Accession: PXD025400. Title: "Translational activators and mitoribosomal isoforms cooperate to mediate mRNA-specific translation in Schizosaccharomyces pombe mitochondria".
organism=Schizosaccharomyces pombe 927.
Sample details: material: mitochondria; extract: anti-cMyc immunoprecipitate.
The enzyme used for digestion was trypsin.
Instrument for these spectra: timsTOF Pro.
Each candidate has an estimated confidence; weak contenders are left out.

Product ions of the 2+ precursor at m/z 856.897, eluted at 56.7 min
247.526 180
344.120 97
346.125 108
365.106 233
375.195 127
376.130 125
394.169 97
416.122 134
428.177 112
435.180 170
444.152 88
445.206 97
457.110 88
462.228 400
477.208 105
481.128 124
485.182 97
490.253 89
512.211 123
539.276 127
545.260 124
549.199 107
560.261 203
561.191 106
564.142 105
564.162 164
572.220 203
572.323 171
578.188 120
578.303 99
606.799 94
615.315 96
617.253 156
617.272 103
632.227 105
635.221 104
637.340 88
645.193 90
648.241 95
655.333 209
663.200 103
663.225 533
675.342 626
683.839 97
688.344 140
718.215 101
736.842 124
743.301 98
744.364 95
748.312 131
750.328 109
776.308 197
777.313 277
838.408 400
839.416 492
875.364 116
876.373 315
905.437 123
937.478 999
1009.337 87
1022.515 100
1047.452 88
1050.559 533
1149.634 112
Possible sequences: {"GADC[+57.0215]C[+57.0215]VIVYNVNNSK": "near certain"}
Formula: C70H113N21O25S2; Matched intensity: 40%; Bonds covered: 7 of 14; Protein match: Ypt/Rab-type GTPase ypt71 (ypt71, Q9HDY0); Protein positions: 80-94; Precursor neutral mass: 1711.779 Da
Annotation:
y4-NH3+	445.206
y4+	462.228
b5+	564.162
y11++	655.333
b6+	663.225
y6+	675.342
a7+	748.312
b7+	776.308
y7+	838.408
b8+	875.364
y8+	937.478
y9+	1050.559
y10+	1149.634